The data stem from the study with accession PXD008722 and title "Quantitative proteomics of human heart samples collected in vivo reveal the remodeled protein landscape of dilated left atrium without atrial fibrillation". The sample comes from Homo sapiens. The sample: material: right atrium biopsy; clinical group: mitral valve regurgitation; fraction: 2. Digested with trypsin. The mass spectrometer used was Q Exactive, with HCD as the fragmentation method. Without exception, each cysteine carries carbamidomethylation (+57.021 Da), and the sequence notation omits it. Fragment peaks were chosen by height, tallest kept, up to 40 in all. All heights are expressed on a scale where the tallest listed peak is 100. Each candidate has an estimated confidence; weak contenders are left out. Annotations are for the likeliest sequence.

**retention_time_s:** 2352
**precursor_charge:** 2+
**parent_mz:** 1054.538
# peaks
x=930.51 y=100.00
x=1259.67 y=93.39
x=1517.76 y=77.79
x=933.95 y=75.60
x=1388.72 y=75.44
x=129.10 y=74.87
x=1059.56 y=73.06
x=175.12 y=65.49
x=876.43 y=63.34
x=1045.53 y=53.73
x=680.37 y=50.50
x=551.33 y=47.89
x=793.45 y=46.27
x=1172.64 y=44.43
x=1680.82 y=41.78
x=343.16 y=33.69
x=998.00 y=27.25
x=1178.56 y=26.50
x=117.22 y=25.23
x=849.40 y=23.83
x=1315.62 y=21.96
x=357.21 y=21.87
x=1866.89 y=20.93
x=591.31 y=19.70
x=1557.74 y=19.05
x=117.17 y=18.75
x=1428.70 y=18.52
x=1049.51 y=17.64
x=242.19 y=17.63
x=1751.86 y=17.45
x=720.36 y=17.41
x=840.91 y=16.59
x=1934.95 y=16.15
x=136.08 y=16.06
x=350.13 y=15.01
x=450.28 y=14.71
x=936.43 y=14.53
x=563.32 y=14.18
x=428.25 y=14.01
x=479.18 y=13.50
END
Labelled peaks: y1 at 175.12, y3 at 450.28, y4 at 551.33, y5 at 680.37, y6 at 793.45, y7 at 930.51, y8 at 1059.56, y9 at 1172.64, y10 at 1259.67, y11 at 1388.72, y12 at 1517.76, y13 at 1680.82, y13++ at 840.91, y14 at 1751.86, y14++ at 876.43, y15 at 1866.89, y15++ at 933.95, y16++ at 998.00, b2 at 242.19, b3 at 357.21, b4 at 428.25, b5 at 591.31, b6 at 720.36, b7 at 849.40, b8 at 936.43, b9 at 1049.51, b10 at 1178.56, b11 at 1315.62, b12 at 1428.70, b13 at 1557.74, a5 at 563.32, prec-H2O++ at 1045.53, int N[Deamidated]AY at 350.13, int N[Deamidated]AYE at 479.18, imm(Y) at 136.08
Peptide: LKN[Deamidated]AYEESLEHLETFKR (confidence 0.99)
Theoretical neutral mass: 2107.0586 Da
Matched intensity: 88%
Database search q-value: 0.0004
Order not shown by the fragments: F15-K16